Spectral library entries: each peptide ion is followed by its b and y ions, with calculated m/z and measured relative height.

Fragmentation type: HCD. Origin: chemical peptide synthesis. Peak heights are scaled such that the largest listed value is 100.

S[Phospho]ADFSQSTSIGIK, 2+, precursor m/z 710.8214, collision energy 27
1182.600 11 y11
1067.573 58 y10
920.505 100 y9
833.473 41 y8
705.414 53 y7
618.382 13 y6
534.290 15 y10^2
517.334 8 y5
501.138 4 b4
430.302 8 y4
354.070 34 b3
317.218 36 y3
260.197 6 y2
239.043 23 b2
147.113 28 y1

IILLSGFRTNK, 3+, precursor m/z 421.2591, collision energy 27
922.510 15 y8
809.426 67 y7
722.394 12 y6
665.373 3 y5
574.843 22 y10^2
518.305 100 y4
461.759 46 y8^2
405.217 31 y7^2
362.203 2 y3
361.701 3 y6^2
340.259 3 b3
227.175 57 b2
147.113 3 y1

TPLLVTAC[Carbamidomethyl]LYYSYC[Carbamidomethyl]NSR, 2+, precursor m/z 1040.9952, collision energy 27
1769.799 15 y14
1656.714 42 y13
1557.646 100 y12
1456.598 46 y11
1385.561 59 y10
1225.531 28 y9
1132.607 7 b10
1112.447 63 y8
969.544 6 b9
949.383 44 y7
786.320 33 y6
699.288 7 y5
625.392 10 b6
536.225 6 y4
524.344 48 b5
425.276 73 b4
312.192 56 b3
199.108 8 b2

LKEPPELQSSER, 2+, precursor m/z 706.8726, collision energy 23
1171.559 30 y10
1042.516 72 y9
945.464 10 y8
848.411 1 y7
719.368 4 y6
694.377 1 b6
650.331 10 y11^2
606.284 5 y5
586.283 6 y10^2
521.762 100 y9^2
478.226 4 y4
473.235 5 y8^2
468.282 2 b4
391.194 1 y3
371.229 42 b3
242.186 27 b2
175.119 3 y1

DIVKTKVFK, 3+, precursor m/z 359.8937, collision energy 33
849.556 2 y7
750.487 37 y6
622.392 100 y5
557.329 1 b5
521.345 19 y4
481.823 3 y8^2
456.282 1 b4
425.281 78 y7^2
393.250 48 y3
375.747 69 y6^2
328.187 2 b3
311.700 5 y5^2
294.181 100 y2
229.118 31 b2
197.128 4 y3^2
147.113 82 y1

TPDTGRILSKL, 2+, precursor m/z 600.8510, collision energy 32
1099.647 12 y10
1069.600 5 b10
1002.594 52 y9
941.505 27 b9
887.567 28 y8
854.473 34 b8
786.520 17 y7
741.389 9 b7
729.498 2 y6
628.305 5 b6
573.397 2 y5
550.327 100 y10^2
535.304 53 b10^2
501.801 14 y9^2
471.256 4 b9^2
460.313 4 y4
444.287 15 y8^2
427.740 6 b8^2
415.182 4 b4
347.229 17 y3
314.135 18 b3
260.197 22 y2
199.108 17 b2
132.102 8 y1

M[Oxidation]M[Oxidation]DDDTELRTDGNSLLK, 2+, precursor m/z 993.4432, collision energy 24
1726.689 19 b15
1461.754 17 y13
1355.509 60 b11
1346.727 35 y12
1116.637 26 y10
1003.553 12 y9
920.390 72 b16^2
863.848 33 b15^2
847.452 14 y8
807.306 33 b14^2
788.894 66 y14^2
746.404 14 y7
741.207 13 b6
731.381 29 y13^2
673.867 28 y12^2
640.159 43 b5
631.377 100 y6
525.132 34 b4
410.105 20 b3
373.281 8 y3
260.197 38 y2
147.113 21 y1

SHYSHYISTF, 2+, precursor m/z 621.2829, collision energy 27
1017.468 21 y8
975.432 15 b8
888.400 51 b7
854.404 8 y7
775.316 50 b6
612.253 35 b5
488.220 29 b8^2
444.704 37 b7^2
388.162 88 b3
354.166 15 y3
306.630 6 b5^2
267.134 63 y2
225.098 66 b2
166.086 100 y1

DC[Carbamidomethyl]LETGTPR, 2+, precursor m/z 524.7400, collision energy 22
777.308 8 b7
773.415 90 y7
676.261 3 b6
660.331 100 y6
619.239 9 b5
531.289 76 y5
518.192 25 b4
467.227 9 y8^2
430.241 34 y4
389.149 32 b3
387.211 3 y7^2
373.219 8 y3
276.065 89 b2
272.172 24 y2
175.119 2 y1

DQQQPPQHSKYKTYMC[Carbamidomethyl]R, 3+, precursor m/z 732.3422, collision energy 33
1373.645 2 y10
1236.586 4 y9
1149.554 2 y8
1021.459 6 y7
976.467 2 y15^2
959.433 3 b8
858.396 5 y6
848.408 100 y13^2
799.882 24 y12^2
751.356 3 y11^2
730.301 8 y5
687.326 6 y10^2
629.253 3 y4
618.797 2 y9^2
500.210 3 b4
466.190 2 y3
372.151 13 b3
335.150 1 y2
244.093 22 b2
175.119 4 y1

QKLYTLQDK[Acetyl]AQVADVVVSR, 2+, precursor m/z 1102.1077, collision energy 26
1833.970 50 y16
1670.907 54 y15
1569.859 53 y14
1456.775 100 y13
1328.717 83 y12
1213.690 65 y11
1043.584 56 y10
990.525 29 b8
972.547 69 y9
844.489 55 y8
745.420 61 y7
674.383 24 y6
559.356 30 y5
460.288 16 y4
370.245 49 b3
361.219 21 y3
262.151 27 y2
257.161 13 b2